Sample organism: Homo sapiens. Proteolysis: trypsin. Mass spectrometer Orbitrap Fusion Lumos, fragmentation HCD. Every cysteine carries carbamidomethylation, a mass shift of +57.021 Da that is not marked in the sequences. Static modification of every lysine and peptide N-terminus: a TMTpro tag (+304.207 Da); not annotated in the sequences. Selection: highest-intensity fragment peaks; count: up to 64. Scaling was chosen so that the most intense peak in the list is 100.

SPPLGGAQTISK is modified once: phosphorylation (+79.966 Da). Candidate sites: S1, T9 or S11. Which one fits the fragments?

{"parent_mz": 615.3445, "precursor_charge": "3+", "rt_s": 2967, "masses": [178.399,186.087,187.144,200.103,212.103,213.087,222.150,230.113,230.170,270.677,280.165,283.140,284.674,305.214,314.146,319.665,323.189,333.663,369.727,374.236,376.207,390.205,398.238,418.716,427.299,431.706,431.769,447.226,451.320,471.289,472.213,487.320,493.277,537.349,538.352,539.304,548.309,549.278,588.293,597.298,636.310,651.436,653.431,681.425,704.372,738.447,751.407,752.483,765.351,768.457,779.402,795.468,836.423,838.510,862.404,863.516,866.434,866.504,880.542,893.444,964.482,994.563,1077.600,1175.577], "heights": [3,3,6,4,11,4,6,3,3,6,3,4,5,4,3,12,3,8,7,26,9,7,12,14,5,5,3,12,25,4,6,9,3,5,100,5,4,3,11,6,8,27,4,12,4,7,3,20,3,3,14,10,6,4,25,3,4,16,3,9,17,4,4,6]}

The site is S1, that is, S(ph)PPLGGAQTISK. A fit to y4+ at 752.483, b4+ at 779.402 and b7+ at 964.482 is obtained with S1 and not with T9. What is seen for y2+ at 538.352, y3+ at 651.436 and y4+ at 752.483 fits S1 and does not fit S11.

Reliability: high, 99%
Assignments:
m/z 186.087: int. GGA
m/z 200.103: int. AQ
m/z 212.103: int. QT-H2O
m/z 230.113: int. QT
m/z 305.214: whole tag
m/z 314.146: int. GGAQ
m/z 431.769: y5-H2O++
m/z 451.320: y1+
m/z 471.289: b2-H3PO4+
m/z 472.213: b1+
m/z 493.277: int. PPLGGA
m/z 538.352: y2+
m/z 651.436: y3+
m/z 681.425: b4-H3PO4+
m/z 738.447: b5-H3PO4+
m/z 751.407: a4+
m/z 752.483: y4+
m/z 779.402: b4+
m/z 795.468: b6-H3PO4+
m/z 836.423: b5+
m/z 863.516: y5-NH3+
m/z 866.504: b7-H3PO4+
m/z 880.542: y5+
m/z 893.444: b6+
m/z 964.482: b7+
m/z 994.563: b8-H3PO4+
m/z 1175.577: b9-H2O+